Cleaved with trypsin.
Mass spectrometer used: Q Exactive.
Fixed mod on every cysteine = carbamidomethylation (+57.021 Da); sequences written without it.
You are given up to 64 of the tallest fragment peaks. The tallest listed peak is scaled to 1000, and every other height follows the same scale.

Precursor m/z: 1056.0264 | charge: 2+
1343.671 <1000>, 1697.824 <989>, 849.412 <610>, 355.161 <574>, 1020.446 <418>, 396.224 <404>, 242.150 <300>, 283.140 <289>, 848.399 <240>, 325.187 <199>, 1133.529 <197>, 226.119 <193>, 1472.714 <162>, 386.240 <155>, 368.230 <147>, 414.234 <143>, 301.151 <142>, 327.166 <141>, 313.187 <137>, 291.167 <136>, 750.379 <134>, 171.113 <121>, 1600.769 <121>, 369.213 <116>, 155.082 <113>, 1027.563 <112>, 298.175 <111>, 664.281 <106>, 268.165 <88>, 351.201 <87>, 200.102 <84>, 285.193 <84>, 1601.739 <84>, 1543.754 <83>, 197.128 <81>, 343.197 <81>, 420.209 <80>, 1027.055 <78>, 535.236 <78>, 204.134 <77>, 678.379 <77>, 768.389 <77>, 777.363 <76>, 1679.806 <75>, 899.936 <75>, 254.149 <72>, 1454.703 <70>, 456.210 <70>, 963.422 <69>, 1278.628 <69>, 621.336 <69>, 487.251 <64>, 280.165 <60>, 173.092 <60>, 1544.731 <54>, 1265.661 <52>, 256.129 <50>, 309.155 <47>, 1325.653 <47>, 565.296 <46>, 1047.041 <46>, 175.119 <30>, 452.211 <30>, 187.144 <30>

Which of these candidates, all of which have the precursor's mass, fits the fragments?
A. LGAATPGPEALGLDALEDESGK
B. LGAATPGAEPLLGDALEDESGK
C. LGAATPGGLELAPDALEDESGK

Option B, LGAATPGAEPLLGDALEDESGK.

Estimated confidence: 99%
Annotated peaks: 204.13: y_2, 291.17: y_3, 420.21: y_4, 535.24: y_5, 664.28: y_6, 777.36: y_7, 848.40: y_8, 963.42: y_9, 1020.45: y_10, 1133.53: y_11, 1343.67: y_13, 1472.71: y_14, 1543.75: y_15, 1600.77: y_16, 1697.82: y_17, 849.41: y_17++, 899.94: y_18++, 171.11: b_2, 242.15: b_3, 313.19: b_4, 414.23: b_5, 768.39: b_9, 1325.65: y_13-H2O, 1454.70: y_14-H2O, 1679.81: y_17-H2O, 396.22: b_5-H2O, 621.34: b_8-H2O, 750.38: b_9-H2O, 285.19: a_4, 386.24: a_5, 155.08: PG internal, 173.09: AT internal, 200.10: GAA internal, 226.12: PGA internal, 256.13: TPG internal, 301.15: GAAT internal, 327.17: ATPG internal, 355.16: PGAE internal, 452.21: PGAEP internal, 565.30: PGAEPL internal